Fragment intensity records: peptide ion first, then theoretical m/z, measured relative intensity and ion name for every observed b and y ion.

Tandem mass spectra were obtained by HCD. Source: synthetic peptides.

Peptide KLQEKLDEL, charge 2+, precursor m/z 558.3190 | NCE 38
(499.29,1.00) <b4>
(617.35,0.70) <y5>
(132.10,0.65) <y1>
(627.38,0.45) <b5>
(242.19,0.40) <b2>
(874.45,0.40) <y7>
(428.25,0.35) <b7^2>
(740.47,0.35) <b6>
(746.39,0.35) <y6>
(855.49,0.35) <b7>
(370.24,0.30) <b3>
(987.54,0.30) <y8>
(261.14,0.15) <y2>
(492.77,0.10) <b8^2>
(984.54,0.10) <b8>
(370.74,0.05) <b6^2>
(376.17,0.05) <y3>

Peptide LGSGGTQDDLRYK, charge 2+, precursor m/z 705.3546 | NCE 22
(620.30,1.00) <y11^2>
(648.81,0.75) <y12^2>
(579.36,0.66) <y4>
(694.39,0.56) <y5>
(831.35,0.55) <b9>
(576.79,0.45) <y10^2>
(716.32,0.34) <b8>
(1100.53,0.30) <b11>
(809.42,0.27) <y6>
(632.30,0.23) <b12^2>
(937.47,0.23) <y7>
(310.18,0.20) <y2>
(466.28,0.17) <y3>
(147.11,0.12) <y1>
(519.76,0.10) <y8^2>
(601.29,0.10) <b7>
(1038.52,0.10) <y8>
(1095.54,0.10) <y9>
(1263.60,0.09) <b12>
(548.28,0.08) <y9^2>
(1152.56,0.08) <y10>
(550.77,0.07) <b11^2>
(258.14,0.06) <b3>

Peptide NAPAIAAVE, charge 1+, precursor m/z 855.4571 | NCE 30
(538.30,1.00) <b6>
(609.34,0.86) <b7>
(467.26,0.85) <b5>
(283.14,0.69) <b3>
(354.18,0.69) <b4>
(670.38,0.43) <y7>
(148.06,0.28) <y1>

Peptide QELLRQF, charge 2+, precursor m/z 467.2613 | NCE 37
(166.09,1.00) <y1>
(676.41,0.29) <y5>
(563.33,0.23) <y4>
(450.25,0.17) <y3>
(384.72,0.10) <b6^2>
(805.46,0.08) <y6>
(320.69,0.04) <b5^2>
(258.11,0.03) <b2>
(294.14,0.02) <y2>
(640.38,0.02) <b5>